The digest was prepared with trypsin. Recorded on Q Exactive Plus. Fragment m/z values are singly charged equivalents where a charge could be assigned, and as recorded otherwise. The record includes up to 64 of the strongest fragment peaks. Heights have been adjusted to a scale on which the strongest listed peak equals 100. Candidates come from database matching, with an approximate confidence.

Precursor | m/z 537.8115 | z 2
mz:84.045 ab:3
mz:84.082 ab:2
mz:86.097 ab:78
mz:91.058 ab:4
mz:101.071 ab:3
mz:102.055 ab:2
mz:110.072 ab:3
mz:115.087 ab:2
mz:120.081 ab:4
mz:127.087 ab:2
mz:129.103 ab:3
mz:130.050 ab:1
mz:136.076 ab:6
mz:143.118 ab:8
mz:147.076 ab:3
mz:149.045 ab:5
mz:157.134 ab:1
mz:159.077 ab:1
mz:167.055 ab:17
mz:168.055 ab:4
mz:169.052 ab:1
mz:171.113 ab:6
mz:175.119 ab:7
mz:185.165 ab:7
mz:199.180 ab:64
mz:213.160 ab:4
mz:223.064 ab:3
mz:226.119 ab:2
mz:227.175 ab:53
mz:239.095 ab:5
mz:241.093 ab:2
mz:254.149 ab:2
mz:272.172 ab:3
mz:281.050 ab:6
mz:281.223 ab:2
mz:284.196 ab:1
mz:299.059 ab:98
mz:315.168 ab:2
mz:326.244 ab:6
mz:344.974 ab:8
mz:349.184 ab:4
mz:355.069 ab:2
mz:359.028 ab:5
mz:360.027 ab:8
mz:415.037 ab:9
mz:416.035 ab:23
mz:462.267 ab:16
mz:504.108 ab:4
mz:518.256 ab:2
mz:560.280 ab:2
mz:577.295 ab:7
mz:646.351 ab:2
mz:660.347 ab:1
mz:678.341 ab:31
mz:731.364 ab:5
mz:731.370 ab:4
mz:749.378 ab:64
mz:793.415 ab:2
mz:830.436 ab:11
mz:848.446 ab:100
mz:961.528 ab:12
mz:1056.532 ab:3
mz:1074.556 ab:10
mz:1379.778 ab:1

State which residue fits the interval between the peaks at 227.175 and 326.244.
Between the peaks lies a gap of 99.069, matching valine (V), for which the residue mass is 99.068.

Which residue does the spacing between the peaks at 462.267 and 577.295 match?
A gap of 115.028 fits aspartate (D), residue mass 115.027.

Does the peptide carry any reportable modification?
None.

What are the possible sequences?
- ILVATDLSSR, high

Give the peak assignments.
86.10 is imm. L/I | 143.12 is int. VA-CO | 171.11 is int. VA | 175.12 is y1 | 185.17 is int. LV-CO | 199.18 is a2 | 213.16 is int. LV | 227.18 is b2 | 284.20 is int. LVA | 326.24 is b3 | 349.18 is y3 | 462.27 is y4 | 577.30 is y5 | 678.34 is y6 | 731.37 is y7-H2O | 749.38 is y7 | 830.44 is y8-H2O | 848.45 is y8 | 961.53 is y9

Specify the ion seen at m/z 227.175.
m/z 227.175 is due to b2, that is, the first 2 residues (IL), charge 1+.

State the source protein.
UspA domain-containing protein (ALP65_03866, A0A3M5D982), residues 55 to 64 (not unique: other genes encoding it, 2).

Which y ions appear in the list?
y1, y3, y4, y5, y6, y7, y8 and y9.

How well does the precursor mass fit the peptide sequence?
By calculation the m/z is 537.8113, which means an error of +0.3 ppm.